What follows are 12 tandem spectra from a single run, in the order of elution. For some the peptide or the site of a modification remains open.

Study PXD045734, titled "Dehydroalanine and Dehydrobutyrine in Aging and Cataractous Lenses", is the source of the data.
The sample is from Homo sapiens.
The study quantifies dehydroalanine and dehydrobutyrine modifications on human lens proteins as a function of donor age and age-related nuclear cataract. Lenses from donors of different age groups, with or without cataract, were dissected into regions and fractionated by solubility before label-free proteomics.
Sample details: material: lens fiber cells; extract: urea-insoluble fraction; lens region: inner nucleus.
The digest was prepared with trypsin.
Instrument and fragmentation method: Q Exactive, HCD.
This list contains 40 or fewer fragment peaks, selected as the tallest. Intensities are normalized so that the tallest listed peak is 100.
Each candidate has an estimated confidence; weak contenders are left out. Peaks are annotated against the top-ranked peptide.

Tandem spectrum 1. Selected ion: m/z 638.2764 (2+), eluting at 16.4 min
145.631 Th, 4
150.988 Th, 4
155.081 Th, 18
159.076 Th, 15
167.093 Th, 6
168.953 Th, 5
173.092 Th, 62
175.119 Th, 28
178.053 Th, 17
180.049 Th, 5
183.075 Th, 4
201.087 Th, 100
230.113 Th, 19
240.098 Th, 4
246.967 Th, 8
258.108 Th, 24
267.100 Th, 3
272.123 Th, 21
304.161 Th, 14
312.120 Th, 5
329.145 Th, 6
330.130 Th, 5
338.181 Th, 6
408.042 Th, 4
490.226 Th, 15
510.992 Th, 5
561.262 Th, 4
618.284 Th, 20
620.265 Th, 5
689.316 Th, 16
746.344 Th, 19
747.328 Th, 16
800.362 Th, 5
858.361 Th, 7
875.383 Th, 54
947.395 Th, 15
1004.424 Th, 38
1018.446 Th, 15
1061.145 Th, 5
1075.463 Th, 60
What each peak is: 175.119 (y1) | 304.161 (y2) | 490.226 (y3) | 561.262 (y4) | 618.284 (y5) | 1004.424 (y9) | 1075.463 (y10) | 201.087 (b2) | 272.123 (b3) | 183.075 (b2-H2O) | 173.092 (a2) | 155.081 (internal PG) | 159.076 (internal AS) | 230.113 (internal AE[Carbamidomethyl]-CO) | 240.098 (internal AE[Carbamidomethyl]-H2O) | 258.108 (internal AE[Carbamidomethyl])
First choice: AEASSDPGAE[Carbamidomethyl]ER, leaning

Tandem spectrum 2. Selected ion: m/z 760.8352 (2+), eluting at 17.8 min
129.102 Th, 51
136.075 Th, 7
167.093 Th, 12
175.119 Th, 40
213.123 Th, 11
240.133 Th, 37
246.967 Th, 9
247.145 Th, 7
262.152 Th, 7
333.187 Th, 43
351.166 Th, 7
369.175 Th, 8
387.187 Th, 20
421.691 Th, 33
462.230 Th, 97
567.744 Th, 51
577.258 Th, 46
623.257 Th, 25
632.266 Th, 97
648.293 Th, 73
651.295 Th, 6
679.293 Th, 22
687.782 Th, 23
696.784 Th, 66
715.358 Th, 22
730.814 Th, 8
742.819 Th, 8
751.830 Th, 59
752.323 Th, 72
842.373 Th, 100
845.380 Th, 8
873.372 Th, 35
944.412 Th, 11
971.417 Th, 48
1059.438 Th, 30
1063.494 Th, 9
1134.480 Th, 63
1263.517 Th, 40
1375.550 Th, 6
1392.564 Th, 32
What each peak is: -
First choice: no reliable match

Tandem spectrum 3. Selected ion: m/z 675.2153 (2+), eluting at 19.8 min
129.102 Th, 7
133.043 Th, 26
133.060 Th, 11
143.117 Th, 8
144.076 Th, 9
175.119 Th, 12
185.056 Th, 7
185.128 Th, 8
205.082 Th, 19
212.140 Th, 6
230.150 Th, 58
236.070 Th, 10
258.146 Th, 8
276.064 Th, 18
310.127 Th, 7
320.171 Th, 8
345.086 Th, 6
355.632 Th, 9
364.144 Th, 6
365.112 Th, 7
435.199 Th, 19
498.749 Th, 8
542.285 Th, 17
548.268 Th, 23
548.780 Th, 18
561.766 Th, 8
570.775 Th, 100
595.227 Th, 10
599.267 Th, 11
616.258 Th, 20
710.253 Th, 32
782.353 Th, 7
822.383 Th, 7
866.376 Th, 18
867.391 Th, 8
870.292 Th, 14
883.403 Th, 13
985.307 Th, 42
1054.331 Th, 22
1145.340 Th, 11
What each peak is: 205.082 (y2) | 365.112 (y3) | 320.171 (b2) | 435.199 (b3) | 595.227 (b4) | 710.253 (b5) | 355.632 (b5++) | 870.292 (b6) | 985.307 (b7) | 1145.340 (b8) | 133.043 (immonium C(cam))
First choice: RYDC[Carbamidomethyl]DC[Carbamidomethyl]DC[Carbamidomethyl]AD, confident
Species: Homo sapiens

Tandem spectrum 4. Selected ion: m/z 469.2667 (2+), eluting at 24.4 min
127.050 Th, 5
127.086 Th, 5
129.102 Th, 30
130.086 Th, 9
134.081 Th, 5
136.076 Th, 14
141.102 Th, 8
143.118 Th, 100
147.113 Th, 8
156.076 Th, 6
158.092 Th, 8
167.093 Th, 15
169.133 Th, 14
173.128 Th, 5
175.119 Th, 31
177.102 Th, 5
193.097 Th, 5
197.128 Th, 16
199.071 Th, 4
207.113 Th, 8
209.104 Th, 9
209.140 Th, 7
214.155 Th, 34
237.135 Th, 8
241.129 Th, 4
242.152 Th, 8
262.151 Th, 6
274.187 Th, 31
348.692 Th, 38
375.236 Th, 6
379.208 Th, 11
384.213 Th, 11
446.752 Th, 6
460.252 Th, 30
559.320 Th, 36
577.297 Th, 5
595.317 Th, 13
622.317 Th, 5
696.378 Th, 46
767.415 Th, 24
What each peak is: 175.119 (y1) | 274.187 (y2) | 460.252 (y3) | 559.320 (y4) | 696.378 (y5) | 348.692 (y5++) | 242.152 (b2) | 379.208 (b3) | 158.092 (y1-NH3) | 214.155 (a2) | 209.140 (internal HV-CO) | 237.135 (internal HV)
First choice: QLHVE[Carbamidomethyl]VR, doubtful

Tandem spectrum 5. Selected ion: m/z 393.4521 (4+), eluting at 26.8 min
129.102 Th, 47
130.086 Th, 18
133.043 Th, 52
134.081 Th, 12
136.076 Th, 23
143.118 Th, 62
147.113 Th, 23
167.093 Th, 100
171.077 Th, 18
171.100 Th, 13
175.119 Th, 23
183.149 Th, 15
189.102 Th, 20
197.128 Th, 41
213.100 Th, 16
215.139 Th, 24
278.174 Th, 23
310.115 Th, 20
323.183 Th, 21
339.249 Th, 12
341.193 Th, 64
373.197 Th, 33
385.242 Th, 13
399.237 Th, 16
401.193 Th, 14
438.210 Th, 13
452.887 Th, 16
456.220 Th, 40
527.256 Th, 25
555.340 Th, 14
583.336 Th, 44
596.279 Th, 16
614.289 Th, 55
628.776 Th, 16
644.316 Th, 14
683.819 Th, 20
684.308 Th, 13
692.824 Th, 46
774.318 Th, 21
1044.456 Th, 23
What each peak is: 147.113 (y1) | 456.220 (b4) | 527.256 (b5) | 614.289 (b6) | 129.102 (y1-H2O) | 130.086 (y1-NH3) | 438.210 (b4-H2O) | 596.279 (b6-H2O)
First choice: ADP[Oxidation]RASGKAQPQSGGK, doubtful

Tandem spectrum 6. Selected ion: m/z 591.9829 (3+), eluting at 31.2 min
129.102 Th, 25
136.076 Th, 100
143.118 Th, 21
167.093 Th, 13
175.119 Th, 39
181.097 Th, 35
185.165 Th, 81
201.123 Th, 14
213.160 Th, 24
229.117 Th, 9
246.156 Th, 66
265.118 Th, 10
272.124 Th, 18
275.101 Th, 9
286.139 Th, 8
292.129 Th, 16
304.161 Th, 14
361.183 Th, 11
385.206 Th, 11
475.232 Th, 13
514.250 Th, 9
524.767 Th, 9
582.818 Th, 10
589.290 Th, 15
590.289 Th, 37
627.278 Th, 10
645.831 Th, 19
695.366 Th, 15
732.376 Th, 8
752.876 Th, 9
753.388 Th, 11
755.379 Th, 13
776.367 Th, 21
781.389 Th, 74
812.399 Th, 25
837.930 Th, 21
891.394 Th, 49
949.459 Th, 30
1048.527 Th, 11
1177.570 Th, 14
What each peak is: 175.119 (y1) | 304.161 (y2) | 627.278 (y4) | 755.379 (y5) | 812.399 (y6) | 949.459 (y7) | 475.232 (y7++) | 1048.527 (y8) | 524.767 (y8++) | 1177.570 (y9) | 589.290 (y9++) | 645.831 (y10++) | 695.366 (y11++) | 752.876 (y12++) | 781.389 (y13++) | 837.930 (y14++) | 213.160 (b2) | 385.206 (b4) | 185.165 (a2) | 201.123 (internal EV-CO) | 229.117 (internal EV) | 272.124 (internal GDV) | 286.139 (internal LGD)
First choice: VLGDVIEVHGKH[Carbamidomethyl]EER, tentative; VLGDVIEVHGKHEE[Carbamidomethyl]R, doubtful; VLGDVIEVHGKHE[Carbamidomethyl]ER, doubtful
The fragments leave the site open.

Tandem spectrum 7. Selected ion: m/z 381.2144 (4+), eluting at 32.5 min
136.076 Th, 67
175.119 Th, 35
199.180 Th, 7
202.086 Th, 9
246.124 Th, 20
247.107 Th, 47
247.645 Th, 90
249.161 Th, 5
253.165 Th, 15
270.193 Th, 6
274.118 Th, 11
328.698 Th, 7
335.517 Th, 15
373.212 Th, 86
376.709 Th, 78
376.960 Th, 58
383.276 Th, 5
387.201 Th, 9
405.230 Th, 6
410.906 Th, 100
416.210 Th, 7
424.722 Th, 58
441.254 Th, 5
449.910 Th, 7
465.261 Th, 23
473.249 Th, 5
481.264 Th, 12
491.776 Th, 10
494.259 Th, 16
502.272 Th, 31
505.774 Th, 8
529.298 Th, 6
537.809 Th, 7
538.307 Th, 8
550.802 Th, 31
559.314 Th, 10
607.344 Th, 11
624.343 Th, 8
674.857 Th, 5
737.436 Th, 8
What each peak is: -
First choice: no reliable match

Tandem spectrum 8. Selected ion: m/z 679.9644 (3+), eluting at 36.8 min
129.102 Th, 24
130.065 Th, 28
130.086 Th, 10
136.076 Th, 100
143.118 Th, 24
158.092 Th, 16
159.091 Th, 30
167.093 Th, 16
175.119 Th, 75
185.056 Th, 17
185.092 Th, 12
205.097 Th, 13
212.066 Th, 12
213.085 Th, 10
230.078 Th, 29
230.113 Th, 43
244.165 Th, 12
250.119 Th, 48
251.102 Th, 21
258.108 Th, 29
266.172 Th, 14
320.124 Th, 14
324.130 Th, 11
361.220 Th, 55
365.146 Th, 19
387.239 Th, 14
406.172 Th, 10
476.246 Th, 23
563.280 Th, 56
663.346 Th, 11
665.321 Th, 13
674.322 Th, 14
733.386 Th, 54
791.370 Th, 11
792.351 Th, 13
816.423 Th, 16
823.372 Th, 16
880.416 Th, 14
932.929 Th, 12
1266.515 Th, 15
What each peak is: 175.119 (y1) | 361.220 (y3) | 476.246 (y4) | 563.280 (y5) | 733.386 (y7) | 880.416 (y8) | 823.372 (y14++) | 230.078 (b2) | 158.092 (y1-NH3) | 230.113 (y4-NH3++) | 816.423 (y8-CH4SO) | 791.370 (y14-CH4SO++) | 212.066 (b2-H2O) | 365.146 (a3) | 324.130 (internal ADH) | 136.076 (immonium Y) | 159.091 (immonium W)
First choice: [Carbamidomethyl]-GDYADHQQWM[Oxidation]GLSDSVR, leaning

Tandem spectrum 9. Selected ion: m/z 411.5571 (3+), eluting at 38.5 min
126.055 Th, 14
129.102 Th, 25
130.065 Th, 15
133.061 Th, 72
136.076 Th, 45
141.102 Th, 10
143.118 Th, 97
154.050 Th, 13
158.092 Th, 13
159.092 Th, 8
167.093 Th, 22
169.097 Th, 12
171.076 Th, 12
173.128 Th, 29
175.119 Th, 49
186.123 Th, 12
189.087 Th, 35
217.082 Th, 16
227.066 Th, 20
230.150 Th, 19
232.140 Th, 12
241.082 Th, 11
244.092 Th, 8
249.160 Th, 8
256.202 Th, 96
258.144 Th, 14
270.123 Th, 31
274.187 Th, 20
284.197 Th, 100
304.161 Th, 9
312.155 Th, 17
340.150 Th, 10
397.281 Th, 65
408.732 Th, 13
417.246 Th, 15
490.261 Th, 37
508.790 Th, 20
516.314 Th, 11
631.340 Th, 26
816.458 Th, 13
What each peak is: 175.119 (y1) | 304.161 (y2) | 417.246 (y3) | 516.314 (y4) | 631.340 (y5) | 816.458 (y6) | 408.732 (y6++) | 508.790 (y8++) | 217.082 (b2) | 158.092 (y1-NH3) | 189.087 (a2)
First choice: SESLK[Carbamidomethyl]DVLER, leaning

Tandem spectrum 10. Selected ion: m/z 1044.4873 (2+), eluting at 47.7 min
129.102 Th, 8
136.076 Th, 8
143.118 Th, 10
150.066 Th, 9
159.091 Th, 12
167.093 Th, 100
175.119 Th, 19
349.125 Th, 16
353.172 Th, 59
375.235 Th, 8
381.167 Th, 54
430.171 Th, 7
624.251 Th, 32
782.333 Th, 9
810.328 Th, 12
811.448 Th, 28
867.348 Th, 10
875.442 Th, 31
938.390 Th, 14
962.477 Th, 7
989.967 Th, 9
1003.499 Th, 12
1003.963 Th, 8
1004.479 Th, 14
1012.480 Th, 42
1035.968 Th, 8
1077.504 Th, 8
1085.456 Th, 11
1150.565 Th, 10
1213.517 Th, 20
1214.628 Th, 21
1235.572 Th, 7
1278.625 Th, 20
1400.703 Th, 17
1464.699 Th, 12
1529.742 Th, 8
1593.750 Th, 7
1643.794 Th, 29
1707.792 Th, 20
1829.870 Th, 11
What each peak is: 175.119 (y1) | 375.235 (y3) | 875.442 (y7) | 1003.499 (y8) | 1150.565 (y9) | 1278.625 (y11) | 1464.699 (y12) | 1593.750 (y13) | 1707.792 (y14) | 381.167 (b2) | 624.251 (b4) | 810.328 (b5) | 867.348 (b6) | 938.390 (b7) | 1085.456 (b8) | 1213.517 (b9) | 1214.628 (y11-CH4SO) | 1400.703 (y12-CH4SO) | 1529.742 (y13-CH4SO) | 1643.794 (y14-CH4SO) | 1829.870 (y15-CH4SO) | 167.093 (a1) | 353.172 (a2) | 782.333 (a5) | 1012.480 (precursor-CH4SO++) | 1035.968 (precursor-NH3++) | 430.171 (internal WNE) | 159.091 (immonium W)
First choice: H[Carbamidomethyl]WNEWGAFQPQM[Oxidation]QSLR, tentative; [Carbamidomethyl]-HWNEWGAFQPQM[Oxidation]QSLR, doubtful
The fragments leave the site open.

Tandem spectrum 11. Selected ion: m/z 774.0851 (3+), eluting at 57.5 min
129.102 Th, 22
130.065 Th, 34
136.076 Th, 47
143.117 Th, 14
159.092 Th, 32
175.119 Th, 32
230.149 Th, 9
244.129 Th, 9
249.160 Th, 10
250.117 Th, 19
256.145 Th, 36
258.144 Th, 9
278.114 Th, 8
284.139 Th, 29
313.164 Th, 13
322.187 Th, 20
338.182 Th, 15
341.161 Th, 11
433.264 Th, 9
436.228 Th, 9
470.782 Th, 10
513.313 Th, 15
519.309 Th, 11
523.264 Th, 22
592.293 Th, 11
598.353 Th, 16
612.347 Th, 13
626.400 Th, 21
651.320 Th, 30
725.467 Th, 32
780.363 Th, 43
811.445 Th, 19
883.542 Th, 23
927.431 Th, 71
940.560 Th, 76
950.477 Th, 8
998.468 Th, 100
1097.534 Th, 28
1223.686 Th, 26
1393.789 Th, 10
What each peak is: 175.119 (y1) | 322.187 (y2) | 436.228 (y3) | 523.264 (y4) | 651.320 (y5) | 780.363 (y6) | 927.431 (y7) | 998.468 (y8) | 1097.534 (y9) | 513.313 (b4) | 626.400 (b5) | 725.467 (b6) | 883.542 (b8) | 940.560 (b9) | 470.782 (b9++) | 519.309 (b10++) | 1223.686 (b11) | 612.347 (b11++) | 1393.789 (b13) | 433.264 (b8-H2O++) | 129.102 (a1) | 256.145 (internal PW-CO) | 258.144 (internal VSA) | 284.139 (internal PW) | 341.161 (internal GPW) | 159.092 (immonium W)
First choice: [Carbamidomethyl]-VRSIIVSAGPWVAFEQSNFR, tentative

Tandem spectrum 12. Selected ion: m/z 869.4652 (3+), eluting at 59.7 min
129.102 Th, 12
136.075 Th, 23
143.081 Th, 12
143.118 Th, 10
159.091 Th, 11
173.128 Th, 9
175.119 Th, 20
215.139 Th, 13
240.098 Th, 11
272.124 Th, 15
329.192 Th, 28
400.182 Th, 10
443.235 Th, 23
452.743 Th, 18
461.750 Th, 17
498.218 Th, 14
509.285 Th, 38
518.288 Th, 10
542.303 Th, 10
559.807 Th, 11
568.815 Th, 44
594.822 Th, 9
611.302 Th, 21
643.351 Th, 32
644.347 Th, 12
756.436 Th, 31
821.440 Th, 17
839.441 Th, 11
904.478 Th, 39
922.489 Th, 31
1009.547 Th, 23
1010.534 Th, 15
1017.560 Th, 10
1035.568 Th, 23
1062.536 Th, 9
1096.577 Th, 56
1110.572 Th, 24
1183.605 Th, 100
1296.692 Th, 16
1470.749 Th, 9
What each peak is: 175.119 (y1) | 329.192 (y3) | 443.235 (y4) | 542.303 (y5) | 643.351 (y6) | 756.436 (y7) | 1009.547 (y10) | 1096.577 (y11) | 1183.605 (y12) | 1296.692 (y13) | 1470.749 (y15) | 611.302 (b6) | 821.440 (b8) | 922.489 (b9) | 1035.568 (b10) | 904.478 (b9-H2O) | 1017.560 (b10-H2O) | 215.139 (internal LT) | 498.218 (internal PADVD)
First choice: IPADVDPLTITSSLSSD[Dehydrated]GVLTVNGPR, doubtful; IPADVDPLTITSSLSS[Dehydrated]DGVLTVNGPR, doubtful
The fragments leave the site open.